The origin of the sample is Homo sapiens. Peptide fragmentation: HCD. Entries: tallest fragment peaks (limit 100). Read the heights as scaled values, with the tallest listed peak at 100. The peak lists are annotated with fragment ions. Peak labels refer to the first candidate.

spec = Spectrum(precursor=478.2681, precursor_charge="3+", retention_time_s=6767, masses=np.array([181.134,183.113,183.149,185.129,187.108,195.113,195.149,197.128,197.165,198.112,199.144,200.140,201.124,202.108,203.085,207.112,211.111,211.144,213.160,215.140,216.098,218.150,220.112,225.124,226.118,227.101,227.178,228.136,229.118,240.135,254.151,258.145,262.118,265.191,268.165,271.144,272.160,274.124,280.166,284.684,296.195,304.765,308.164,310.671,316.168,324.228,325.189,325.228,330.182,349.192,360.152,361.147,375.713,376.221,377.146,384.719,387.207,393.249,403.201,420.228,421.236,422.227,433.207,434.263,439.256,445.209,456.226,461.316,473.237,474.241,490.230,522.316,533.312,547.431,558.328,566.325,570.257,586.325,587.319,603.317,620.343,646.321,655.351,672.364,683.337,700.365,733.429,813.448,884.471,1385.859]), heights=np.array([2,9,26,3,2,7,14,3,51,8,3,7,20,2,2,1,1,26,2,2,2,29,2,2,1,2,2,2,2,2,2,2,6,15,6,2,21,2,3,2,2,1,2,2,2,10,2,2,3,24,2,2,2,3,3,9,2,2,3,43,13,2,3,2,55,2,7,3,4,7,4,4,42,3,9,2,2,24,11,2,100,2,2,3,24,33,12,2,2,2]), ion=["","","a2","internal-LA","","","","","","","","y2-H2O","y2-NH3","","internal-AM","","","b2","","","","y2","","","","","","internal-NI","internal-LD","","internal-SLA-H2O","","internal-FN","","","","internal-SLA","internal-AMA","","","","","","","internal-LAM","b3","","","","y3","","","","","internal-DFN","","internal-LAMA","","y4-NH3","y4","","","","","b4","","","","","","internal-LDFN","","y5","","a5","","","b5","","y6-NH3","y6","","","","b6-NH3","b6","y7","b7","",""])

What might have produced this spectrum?
PILDFNISLAMAK
Reliability: 99%

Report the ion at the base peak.
The m/z 620.343 peak is y6, meaning the last 6 residues (SLAMAK), charge 1+.

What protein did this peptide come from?
Na(+)/H(+) exchange regulatory cofactor NHE-RF1 (NHERF1, O14745), residues 319 to 331.